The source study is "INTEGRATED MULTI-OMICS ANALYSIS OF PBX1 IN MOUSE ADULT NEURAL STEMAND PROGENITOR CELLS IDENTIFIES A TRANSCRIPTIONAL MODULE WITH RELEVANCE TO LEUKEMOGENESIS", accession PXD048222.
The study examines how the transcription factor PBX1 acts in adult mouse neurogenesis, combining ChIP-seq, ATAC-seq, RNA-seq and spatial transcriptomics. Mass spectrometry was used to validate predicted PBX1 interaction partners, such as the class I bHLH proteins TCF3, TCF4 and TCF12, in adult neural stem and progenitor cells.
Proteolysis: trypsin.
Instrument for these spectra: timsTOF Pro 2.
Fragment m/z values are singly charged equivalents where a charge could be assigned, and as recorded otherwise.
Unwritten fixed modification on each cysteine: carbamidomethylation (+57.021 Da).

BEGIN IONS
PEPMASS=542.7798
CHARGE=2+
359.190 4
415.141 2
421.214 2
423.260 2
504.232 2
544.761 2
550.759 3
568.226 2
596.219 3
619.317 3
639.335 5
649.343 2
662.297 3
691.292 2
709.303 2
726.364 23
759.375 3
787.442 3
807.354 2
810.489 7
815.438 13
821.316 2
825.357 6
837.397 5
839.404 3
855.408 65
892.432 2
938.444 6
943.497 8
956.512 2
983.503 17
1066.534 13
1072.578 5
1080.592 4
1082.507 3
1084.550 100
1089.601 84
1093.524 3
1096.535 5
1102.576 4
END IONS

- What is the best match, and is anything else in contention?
  * TKESSEYLK - very high, 99%

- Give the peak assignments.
  prec (1084.550) | y7 (855.408) | y6 (726.364) | y8 (983.503) | b7 (825.357) | b8 (938.444) | y7-H2O (837.397) | y5 (639.335) | b3 (359.190) | b6 (662.297) | y3 (423.260) | b7-H2O (807.354)

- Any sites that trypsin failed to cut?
  Yes, 1: after K2.

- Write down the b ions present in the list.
  b3, b6, b7 and b8.

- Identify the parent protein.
  Clustered mitochondria protein homolog (Cluh, Q5SW19), residues 1189 to 1197.